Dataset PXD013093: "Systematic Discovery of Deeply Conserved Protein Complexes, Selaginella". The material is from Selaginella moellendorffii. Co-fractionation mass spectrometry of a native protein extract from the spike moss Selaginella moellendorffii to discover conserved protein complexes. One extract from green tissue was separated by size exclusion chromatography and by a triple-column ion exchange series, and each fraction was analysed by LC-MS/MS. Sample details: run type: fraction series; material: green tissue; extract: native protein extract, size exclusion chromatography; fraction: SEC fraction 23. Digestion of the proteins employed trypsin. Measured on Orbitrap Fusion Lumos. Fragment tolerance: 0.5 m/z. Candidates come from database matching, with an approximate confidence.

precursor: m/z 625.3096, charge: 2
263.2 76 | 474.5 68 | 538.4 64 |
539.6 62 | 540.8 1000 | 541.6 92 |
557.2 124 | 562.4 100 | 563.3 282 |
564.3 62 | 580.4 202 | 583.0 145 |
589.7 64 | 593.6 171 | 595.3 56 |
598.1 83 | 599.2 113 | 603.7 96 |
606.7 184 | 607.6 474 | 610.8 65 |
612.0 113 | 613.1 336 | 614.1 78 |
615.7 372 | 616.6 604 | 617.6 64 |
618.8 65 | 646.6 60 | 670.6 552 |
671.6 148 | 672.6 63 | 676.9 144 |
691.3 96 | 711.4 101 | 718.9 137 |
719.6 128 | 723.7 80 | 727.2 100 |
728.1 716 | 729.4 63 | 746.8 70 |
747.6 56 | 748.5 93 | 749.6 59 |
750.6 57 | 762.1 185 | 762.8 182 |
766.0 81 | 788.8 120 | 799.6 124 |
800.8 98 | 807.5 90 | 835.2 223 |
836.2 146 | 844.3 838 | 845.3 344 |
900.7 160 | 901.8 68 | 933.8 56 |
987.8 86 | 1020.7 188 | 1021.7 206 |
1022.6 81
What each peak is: 474.5 [y4] | 670.6 [y6] | 799.6 [y7] | 900.7 [y8] | 987.8 [y9] | 263.2 [b2] | 580.4 [b5] | 562.4 [b5-H2O] | 616.6 [precursor-H2O++] | 671.6 [y6 iso1] | 901.8 [y8 iso1]
Possible peptides:
  M[+15.9949]DSTEPVSVLR (confidence 99%)
PTMs: oxidation on M1; Error: +2.1 ppm; Precursor neutral mass: 1248.605 Da